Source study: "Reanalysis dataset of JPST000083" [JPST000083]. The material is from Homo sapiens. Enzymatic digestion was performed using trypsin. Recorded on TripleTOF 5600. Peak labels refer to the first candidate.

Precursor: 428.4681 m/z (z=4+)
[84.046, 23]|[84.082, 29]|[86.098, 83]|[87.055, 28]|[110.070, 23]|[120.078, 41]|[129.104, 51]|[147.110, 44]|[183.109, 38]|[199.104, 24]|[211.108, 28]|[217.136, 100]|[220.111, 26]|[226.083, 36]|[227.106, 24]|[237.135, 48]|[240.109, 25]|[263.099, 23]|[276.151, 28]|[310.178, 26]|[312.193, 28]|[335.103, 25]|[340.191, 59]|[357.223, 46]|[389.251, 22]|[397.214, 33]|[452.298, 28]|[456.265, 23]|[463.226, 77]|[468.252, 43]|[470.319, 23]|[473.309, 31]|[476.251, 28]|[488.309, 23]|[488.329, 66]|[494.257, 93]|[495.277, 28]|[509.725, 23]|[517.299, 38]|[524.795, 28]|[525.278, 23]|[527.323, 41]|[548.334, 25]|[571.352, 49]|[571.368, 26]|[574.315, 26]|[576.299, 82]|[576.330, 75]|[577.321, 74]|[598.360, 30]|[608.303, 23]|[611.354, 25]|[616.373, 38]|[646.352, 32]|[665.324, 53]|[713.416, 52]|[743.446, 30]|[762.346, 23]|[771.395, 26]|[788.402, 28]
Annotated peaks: 310.178 (y(2) +YK), 397.214 (y(3) +S), 199.104 (y(3)++), 494.257 (y(4) +P), 608.303 (y(5) +N), 665.324 (y(6) +G), 237.135 (b(2) +VH), 463.226 (b(4) +PE), 476.251 (y(4)-H2O), 762.346 (y(7)-NH3), 84.082 (imm K-NH3), 86.098 (imm L/I), 87.055 (imm N), 110.070 (imm H)
Proposed sequence: VHPEIINENGNPSYK
Estimated confidence: 99%
Modifications: none | Share of listed intensity explained: 26% | Bonds covered: 7 of 14 | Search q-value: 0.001 | From protein: Thioredoxin domain-containing protein 12 (TXNDC12, O95881) | Position in protein: 124-138 | Organism: Homo sapiens